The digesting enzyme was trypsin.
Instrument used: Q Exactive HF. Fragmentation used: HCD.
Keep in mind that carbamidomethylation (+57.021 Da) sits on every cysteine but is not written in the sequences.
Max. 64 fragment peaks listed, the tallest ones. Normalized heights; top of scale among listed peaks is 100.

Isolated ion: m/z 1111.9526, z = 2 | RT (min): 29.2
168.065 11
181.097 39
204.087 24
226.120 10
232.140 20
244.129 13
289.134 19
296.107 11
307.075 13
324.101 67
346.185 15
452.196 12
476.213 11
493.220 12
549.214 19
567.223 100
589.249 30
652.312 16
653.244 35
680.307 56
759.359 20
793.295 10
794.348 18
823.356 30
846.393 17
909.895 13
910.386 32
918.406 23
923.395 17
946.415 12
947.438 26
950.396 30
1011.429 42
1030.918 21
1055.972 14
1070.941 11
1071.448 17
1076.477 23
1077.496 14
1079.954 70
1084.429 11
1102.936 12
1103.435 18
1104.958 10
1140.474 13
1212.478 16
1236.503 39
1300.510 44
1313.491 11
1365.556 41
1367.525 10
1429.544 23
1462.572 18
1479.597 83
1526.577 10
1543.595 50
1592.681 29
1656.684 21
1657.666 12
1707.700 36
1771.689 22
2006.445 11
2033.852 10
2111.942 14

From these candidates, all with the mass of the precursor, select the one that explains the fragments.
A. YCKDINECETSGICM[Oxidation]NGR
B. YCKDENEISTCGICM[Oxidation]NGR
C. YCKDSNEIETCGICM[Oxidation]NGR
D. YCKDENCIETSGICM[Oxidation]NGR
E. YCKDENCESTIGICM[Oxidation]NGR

A, sequence YCKDINECETSGICM[Oxidation]NGR.

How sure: 99%
Peak identities: y2 232.14 | internal-KD 244.13 | internal-CK 289.13 | a2 296.11 | b2 324.10 | y3 346.19 | b3 452.20 | y4 493.22 | b4-H2O 549.21 | b4 567.22 | y5-CH4SO 589.25 | a5 652.31 | y5 653.24 | b5 680.31 | y7-CH4SO 759.36 | b6 794.35 | y7 823.36 | y8-CH4SO 846.39 | y8 910.39 | y16-CH4SO²⁺ 918.41 | b7 923.40 | y9-CH4SO 947.44 | y16²⁺ 950.40 | y9 1011.43 | y10-CH4SO 1076.48 | parent-CH4SO²⁺ 1079.95 | parent-H2O²⁺ 1102.94 | parent-NH3²⁺ 1103.44 | y10 1140.47 | b9 1212.48 | y11-CH4SO 1236.50 | y11 1300.51 | y12-CH4SO 1365.56 | y12 1429.54 | y13-CH4SO 1479.60 | y13-NH3 1526.58 | y13 1543.60 | y14-CH4SO 1592.68 | y14 1656.68 | y15-CH4SO 1707.70 | y15 1771.69